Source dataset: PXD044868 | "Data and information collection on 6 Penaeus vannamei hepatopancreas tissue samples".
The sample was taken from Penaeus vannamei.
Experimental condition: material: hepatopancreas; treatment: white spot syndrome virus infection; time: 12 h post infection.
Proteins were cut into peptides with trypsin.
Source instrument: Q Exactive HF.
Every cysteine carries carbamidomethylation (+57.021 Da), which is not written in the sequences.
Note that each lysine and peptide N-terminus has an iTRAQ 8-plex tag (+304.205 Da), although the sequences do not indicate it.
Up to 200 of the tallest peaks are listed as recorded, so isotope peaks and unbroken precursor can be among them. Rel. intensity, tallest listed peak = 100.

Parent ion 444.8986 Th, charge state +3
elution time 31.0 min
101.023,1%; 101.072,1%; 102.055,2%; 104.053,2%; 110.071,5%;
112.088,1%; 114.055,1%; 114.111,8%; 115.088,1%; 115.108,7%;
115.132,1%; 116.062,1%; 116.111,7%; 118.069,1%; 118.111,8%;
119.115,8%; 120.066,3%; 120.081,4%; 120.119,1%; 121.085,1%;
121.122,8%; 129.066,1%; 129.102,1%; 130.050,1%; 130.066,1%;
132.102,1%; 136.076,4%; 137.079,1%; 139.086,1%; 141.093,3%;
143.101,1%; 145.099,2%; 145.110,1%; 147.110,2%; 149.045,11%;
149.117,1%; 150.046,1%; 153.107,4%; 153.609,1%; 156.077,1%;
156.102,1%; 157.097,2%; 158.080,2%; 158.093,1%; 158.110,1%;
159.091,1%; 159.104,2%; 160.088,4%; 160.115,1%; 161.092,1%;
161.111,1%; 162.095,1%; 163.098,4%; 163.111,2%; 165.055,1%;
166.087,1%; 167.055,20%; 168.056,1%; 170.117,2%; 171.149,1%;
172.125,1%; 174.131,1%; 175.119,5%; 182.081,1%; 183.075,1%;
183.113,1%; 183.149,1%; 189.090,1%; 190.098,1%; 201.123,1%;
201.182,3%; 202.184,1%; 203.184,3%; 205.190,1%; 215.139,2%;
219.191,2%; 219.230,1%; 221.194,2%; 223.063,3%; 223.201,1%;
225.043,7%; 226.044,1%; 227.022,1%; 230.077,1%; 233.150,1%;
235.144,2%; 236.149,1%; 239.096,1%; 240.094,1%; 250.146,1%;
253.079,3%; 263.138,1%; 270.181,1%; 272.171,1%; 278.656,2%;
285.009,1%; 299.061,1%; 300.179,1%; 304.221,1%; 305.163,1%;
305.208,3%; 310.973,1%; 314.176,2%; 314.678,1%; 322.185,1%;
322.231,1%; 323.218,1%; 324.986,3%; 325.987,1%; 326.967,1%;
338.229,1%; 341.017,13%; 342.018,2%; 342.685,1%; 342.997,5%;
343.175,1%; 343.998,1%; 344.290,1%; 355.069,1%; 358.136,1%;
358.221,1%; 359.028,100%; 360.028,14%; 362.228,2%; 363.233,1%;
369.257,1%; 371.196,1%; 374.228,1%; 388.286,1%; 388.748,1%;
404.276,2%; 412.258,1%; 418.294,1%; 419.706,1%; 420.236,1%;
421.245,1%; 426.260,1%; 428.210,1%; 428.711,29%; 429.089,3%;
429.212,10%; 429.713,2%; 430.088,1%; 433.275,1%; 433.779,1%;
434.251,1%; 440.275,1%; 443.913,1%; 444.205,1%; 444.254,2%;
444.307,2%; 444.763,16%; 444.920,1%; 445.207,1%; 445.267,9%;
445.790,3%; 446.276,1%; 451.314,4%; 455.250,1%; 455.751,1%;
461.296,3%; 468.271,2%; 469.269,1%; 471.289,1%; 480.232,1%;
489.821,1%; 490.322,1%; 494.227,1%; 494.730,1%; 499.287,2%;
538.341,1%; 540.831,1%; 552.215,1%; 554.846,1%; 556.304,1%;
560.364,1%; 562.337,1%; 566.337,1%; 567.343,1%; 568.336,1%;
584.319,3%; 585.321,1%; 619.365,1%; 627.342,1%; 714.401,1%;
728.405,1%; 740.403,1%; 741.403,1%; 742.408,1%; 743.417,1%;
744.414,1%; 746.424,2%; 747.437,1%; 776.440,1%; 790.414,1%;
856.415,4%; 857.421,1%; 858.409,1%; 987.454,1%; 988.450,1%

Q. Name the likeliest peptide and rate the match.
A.
  GHGAGGDMILT | 99%

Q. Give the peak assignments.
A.
102.055 y1-H2O
104.053 imm M
110.071 imm H
114.111 reporter ion
115.108 reporter ion
116.111 reporter ion
118.111 reporter ion
119.115 reporter ion
120.119 reporter ion
121.122 reporter ion
215.139 y2-H2O
233.150 y2
250.146 b2++
278.656 b3++
305.208 tag ion
314.176 b4++
314.678 b4++ iso1
342.685 b5++
362.228 b1
363.233 b1 iso1
371.196 b6++
419.706 b7-H2O++
428.711 b7++
429.212 b7++ iso1
429.713 b7++ iso2
471.289 a2
494.227 b8++
494.730 b8++ iso1
499.287 b2
556.304 b3
627.342 b4
856.415 b7
857.421 b7 iso1
987.454 b8
988.450 b8 iso1

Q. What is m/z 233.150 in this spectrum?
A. The annotation at m/z 233.150 is y2, which stands for the last 2 residues (LT), charge 1+.

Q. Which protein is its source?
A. alpha-amylase (C7M84_003333, A0A3R7PV51), residues 321 to 331; number of other genes with the same peptide: 8.